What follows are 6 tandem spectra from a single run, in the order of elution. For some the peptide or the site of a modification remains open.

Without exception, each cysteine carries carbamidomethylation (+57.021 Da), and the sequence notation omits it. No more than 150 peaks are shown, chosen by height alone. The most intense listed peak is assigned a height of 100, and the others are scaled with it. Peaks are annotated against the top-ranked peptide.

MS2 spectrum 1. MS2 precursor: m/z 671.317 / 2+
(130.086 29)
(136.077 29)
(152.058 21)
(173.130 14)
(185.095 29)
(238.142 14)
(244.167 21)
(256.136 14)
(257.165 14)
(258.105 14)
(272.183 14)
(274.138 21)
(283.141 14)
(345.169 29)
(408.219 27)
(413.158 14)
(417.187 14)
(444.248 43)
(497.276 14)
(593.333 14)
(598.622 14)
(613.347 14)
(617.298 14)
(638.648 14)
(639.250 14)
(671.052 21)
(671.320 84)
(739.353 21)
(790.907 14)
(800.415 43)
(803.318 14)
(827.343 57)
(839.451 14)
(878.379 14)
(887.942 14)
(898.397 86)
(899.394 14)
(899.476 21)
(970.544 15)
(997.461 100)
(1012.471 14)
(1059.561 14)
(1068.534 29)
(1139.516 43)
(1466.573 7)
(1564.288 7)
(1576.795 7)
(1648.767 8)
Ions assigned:
- 244.167: y2
- 827.343: y7
- 898.397: y8
- 997.461: y9
- 1139.516: y11
- 274.138: b3
- 444.248: b5
- 130.086: y1-17
- 800.415: y8-98
- 899.476: y9-98
- 185.095: b2-18
- 497.276: b6-18
- 671.320: p^2+
- 899.394: y8 M+1
Proposed peptides:
1. TTAAVASTLDS(+79.97)PK | 85%
2. TTAAVAST(+79.97)LDSPK | 10%
3. TTAAVAS(+79.97)TLDSPK | 5%
Modifications: phosphorylation on S11 | Elemental formula: C53H93N14O24P | Intensity explained: 53% | Bonds covered: 6 of 12

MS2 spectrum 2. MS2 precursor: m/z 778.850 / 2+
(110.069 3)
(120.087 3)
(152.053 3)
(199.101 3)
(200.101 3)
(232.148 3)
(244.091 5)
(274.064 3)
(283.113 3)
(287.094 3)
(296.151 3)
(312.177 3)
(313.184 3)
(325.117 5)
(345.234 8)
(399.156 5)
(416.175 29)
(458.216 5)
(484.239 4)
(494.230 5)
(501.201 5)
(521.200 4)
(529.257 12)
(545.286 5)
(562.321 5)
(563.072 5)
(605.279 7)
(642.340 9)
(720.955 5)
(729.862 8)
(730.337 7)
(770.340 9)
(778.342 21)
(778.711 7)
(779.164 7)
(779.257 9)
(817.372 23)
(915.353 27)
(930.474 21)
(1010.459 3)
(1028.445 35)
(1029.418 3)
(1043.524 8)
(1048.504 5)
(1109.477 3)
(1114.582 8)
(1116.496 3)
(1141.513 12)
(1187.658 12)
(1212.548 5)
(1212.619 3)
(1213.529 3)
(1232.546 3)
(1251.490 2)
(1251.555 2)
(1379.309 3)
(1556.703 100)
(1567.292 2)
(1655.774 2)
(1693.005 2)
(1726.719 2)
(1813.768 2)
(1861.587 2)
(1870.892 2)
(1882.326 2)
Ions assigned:
- 915.353: y8
- 1028.445: y9
- 1141.513: y10
- 1212.548: y11
- 416.175: b4
- 529.257: b5
- 642.340: b6
- 730.337: y7-98
- 817.372: y8-98
- 1043.524: y10-98
- 1114.582: y11-98
- 729.862: p-98^2+
- 770.340: p-17^2+
- 200.101: internal QA
- 244.091: internal DQ
- 313.184: internal QAI
Proposed peptides:
1. TDQAILSNSS(+79.97)DLGR | 50%
2. TDQAILSNS(+79.97)SDLGR | 40%

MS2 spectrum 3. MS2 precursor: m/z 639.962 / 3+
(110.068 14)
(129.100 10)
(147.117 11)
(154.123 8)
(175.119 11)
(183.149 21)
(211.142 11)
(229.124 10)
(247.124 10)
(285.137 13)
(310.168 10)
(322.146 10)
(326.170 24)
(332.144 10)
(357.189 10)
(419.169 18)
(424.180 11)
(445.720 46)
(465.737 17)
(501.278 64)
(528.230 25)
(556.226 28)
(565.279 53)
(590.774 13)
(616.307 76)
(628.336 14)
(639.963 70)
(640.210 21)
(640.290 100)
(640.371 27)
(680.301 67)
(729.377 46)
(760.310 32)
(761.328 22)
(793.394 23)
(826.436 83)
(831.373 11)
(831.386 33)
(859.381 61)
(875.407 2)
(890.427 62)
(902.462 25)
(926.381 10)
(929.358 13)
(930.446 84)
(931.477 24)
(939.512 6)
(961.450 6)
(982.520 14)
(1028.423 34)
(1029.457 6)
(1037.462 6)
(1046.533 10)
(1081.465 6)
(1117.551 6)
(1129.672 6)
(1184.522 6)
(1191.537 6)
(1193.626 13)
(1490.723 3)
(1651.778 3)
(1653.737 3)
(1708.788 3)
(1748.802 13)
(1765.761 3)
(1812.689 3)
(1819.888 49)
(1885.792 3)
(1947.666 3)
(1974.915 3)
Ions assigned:
- 175.119: y1
- 565.279: y5
- 680.301: y6
- 793.394: y7
- 890.427: y8
- 445.720: y8^2+
- 1046.533: y10
- 1651.778: y15
- 929.358: b8
- 1028.423: b9
- 501.278: y5-64
- 332.144: y6-17^2+
- 826.436: y8-64
- 982.520: y10-64
- 831.386: b8-98
- 930.446: b9-98
- 465.737: b9-98^2+
- 326.170: internal PLD
- 110.068: imm(H)
Proposed peptides:
1. VS(+79.97)PSHHFGVPLDGSVM(+15.99)R | 90%
2. VSPS(+79.97)HHFGVPLDGSVM(+15.99)R | 5%
Modifications: phosphorylation on S2 and oxidation on M16 | Elemental formula: C80H125N24O27PS | Intensity explained: 42% | Bonds covered: 8 of 16

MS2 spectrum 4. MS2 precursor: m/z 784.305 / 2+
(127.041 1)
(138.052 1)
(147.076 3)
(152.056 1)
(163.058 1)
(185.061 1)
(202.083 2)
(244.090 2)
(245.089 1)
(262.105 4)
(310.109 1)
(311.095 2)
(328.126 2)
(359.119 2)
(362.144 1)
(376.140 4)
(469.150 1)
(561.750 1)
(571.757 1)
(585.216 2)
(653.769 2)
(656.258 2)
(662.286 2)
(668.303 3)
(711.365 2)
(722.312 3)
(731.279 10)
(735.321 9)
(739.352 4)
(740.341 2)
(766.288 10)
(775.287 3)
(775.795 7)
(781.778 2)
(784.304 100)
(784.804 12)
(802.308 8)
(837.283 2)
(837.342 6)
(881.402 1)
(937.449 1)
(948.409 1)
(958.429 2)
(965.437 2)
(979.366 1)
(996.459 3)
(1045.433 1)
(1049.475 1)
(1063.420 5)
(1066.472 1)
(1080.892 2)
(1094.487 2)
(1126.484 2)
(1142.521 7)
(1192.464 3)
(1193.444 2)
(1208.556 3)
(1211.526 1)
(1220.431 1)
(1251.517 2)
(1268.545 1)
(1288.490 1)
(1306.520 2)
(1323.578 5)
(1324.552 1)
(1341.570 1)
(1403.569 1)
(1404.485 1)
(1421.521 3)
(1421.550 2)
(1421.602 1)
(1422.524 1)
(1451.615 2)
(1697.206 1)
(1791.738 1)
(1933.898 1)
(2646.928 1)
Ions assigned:
- 147.076: y1
- 262.105: y2
- 376.140: y3
- 731.279: y6
- 802.308: y7
- 958.429: y8
- 1142.521: y10
- 571.757: y10^2+
- 202.083: b2
- 766.288: b7
- 837.342: b8
- 1063.420: b10
- 1192.464: b11
- 1306.520: b12
- 653.769: b12^2+
- 1421.521: b13
- 244.090: y2-18
- 359.119: y3-17
- 1211.526: y11-98
- 1268.545: y12-98
- 328.126: b4-98
- 668.303: b7-98
- 739.352: b8-98
- 965.437: b10-98
- 1094.487: b11-98
- 1288.490: b12-18
- 1323.578: b13-98
- 1404.485: b13-17
- 662.286: b13-98^2+
- 735.321: p-98^2+
- 775.287: p-18^2+
- 775.795: p-17^2+
- 784.304: p^2+
- 585.216: internal PEEND
- 784.804: p^2+ M+1
- 1422.524: b13 M+1
Proposed peptides:
1. SNGS(+79.97)PSRAPEENDQ | 99%
Modifications: phosphorylation on S4 | Elemental formula: C57H91N20O30P | Intensity explained: 80% | Bonds covered: 9 of 13

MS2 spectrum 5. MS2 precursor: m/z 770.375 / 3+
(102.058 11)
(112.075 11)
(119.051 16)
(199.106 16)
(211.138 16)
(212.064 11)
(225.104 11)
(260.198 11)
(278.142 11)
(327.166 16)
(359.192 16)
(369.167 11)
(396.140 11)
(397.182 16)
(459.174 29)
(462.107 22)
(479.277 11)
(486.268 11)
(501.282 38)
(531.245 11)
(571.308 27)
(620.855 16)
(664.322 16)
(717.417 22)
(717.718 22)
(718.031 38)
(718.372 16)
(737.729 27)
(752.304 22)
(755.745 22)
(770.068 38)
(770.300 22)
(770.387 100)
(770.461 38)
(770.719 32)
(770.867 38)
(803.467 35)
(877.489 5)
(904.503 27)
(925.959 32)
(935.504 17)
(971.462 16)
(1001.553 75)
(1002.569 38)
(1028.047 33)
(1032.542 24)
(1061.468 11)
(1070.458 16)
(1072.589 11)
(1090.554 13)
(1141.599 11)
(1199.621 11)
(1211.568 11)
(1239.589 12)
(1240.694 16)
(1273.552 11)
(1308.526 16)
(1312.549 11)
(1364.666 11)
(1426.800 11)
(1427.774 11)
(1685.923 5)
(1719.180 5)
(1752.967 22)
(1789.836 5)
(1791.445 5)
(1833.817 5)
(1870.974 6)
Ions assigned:
- 260.198: y2
- 904.503: y8
- 1001.553: y9
- 501.282: y9^2+
- 1072.589: y10
- 1239.589: y11
- 925.959: y17^2+
- 459.174: b4
- 1308.526: b12
- 1141.599: y11-98
- 571.308: y11-98^2+
- 1240.694: y12-98
- 212.064: b2-18
- 327.166: internal QTP
Proposed peptides:
1. DNQTPTQSVVS(+79.97)APTSTLQNLK | 85%
2. something else | 15%
Modifications: phosphorylation on S11 | Elemental formula: C93H158N27O39P | Intensity explained: 25% | Bonds covered: 6 of 20

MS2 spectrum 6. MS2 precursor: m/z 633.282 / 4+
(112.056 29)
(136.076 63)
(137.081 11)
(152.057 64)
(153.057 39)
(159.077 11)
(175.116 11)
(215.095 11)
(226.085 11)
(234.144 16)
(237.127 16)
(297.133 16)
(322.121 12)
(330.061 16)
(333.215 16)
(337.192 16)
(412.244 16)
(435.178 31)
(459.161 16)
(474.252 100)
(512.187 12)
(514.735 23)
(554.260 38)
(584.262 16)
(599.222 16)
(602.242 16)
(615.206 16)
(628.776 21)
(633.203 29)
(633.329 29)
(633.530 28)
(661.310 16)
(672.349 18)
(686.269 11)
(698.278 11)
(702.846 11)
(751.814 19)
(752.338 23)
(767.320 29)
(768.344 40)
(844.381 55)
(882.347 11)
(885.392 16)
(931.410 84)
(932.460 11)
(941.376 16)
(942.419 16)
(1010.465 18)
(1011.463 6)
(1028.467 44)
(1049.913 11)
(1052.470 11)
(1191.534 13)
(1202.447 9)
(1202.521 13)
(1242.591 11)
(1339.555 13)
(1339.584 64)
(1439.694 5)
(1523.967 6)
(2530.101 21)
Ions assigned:
- 234.144: y2
- 333.215: y3
- 844.381: y8
- 931.410: y9
- 1028.467: y10
- 514.735: y10^2+
- 1191.534: y11
- 1339.584: b12
- 751.814: b13^2+
- 1010.465: y10-18
- 474.252: b4-98
- 702.846: b13-98^2+
- 628.776: p-18^4+
- 2530.101: p
- 159.077: internal SA
- 435.178: internal PRT(+79.97)
- 554.260: internal PPSNSA
- 136.076: imm(Y)
- 1011.463: y10-18 M+1
Proposed peptides:
1. HPRT(+79.97)PPSNSAVDYPSGDSDHVSK | 70%
2. HPRTPPSNS(+79.97)AVDYPSGDSDHVSK | 10%
3. HPRTPPS(+79.97)NSAVDYPSGDSDHVSK | 10%

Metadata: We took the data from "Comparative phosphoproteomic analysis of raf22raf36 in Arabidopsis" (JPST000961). Sample origin: Arabidopsis thaliana. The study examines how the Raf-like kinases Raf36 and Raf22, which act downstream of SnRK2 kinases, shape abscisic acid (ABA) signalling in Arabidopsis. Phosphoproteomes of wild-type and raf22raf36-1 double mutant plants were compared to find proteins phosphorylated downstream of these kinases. Phosphopeptide-enriched protein digests from Arabidopsis plants analysed by LC-MS/MS on a TripleTOF 5600. Peptides were produced with trypsin as the protease. Acquired on TripleTOF 5600.